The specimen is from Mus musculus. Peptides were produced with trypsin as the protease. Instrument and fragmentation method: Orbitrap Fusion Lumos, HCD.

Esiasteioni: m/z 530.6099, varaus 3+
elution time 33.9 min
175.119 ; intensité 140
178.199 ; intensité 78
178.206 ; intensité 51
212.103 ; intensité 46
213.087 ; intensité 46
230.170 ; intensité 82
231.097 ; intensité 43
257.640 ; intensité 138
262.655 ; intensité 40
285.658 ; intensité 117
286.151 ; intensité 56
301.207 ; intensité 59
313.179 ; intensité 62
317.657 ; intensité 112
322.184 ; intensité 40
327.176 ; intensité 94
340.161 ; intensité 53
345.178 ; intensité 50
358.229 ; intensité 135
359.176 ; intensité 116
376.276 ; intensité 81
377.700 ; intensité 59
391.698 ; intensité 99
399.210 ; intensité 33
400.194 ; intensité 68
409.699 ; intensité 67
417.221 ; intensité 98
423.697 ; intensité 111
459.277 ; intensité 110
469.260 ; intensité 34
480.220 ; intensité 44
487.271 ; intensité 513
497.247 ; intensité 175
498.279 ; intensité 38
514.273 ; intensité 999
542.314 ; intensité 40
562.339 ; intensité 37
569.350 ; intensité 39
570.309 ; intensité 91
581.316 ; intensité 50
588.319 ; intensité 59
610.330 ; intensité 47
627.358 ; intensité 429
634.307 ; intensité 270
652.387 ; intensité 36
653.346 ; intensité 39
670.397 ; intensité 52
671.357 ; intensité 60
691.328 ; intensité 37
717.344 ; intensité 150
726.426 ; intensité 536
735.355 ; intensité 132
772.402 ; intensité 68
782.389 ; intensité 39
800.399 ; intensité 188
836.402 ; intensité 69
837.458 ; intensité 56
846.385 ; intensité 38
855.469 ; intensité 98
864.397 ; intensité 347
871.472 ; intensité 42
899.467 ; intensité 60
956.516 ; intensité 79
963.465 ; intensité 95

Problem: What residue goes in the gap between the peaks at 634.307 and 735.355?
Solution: The peaks are 101.048 apart, matching threonine (T) with residue mass 101.048.

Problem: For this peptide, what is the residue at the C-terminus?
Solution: Arginine (R).

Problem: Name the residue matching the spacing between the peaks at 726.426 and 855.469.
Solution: gap=129.043; residue=glutamate (E); residue mass=129.043

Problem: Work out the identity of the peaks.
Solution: 175.119 is y1, 212.103 is int. PN, 213.087 is int. TE-H2O, 230.170 is cleaved tag, 231.097 is int. TE, 257.640 is y4++, 286.151 is y2-NH3, 301.207 is b1, 340.161 is int. PNQ, 358.229 is b2, 399.210 is y3-H2O, 400.194 is y3-NH3, 417.221 is y3, 459.277 is a3, 469.260 is b3-H2O, 487.271 is b3, 497.247 is y4-NH3, 514.273 is y4, 570.309 is b4-CH4SO, 610.330 is y5-NH3, 627.358 is y5, 634.307 is b4, 671.357 is b5-CH4SO, 717.344 is b5-H2O, 726.426 is y6, 735.355 is b5, 800.399 is b6-CH4SO, 836.402 is a6, 837.458 is y7-H2O, 846.385 is b6-H2O, 855.469 is y7, 864.397 is b6, 899.467 is b7-CH4SO, 956.516 is y8, 963.465 is b7

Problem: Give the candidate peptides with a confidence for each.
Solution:
1) (tmt)-AGEM(ox)TEVLPNQR (confidence 0.99)

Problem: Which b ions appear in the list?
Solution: b1, b2, b3, b4, b5, b6 and b7.

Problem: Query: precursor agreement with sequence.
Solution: By calculation the m/z is 530.6100, which means an error of -0.2 ppm.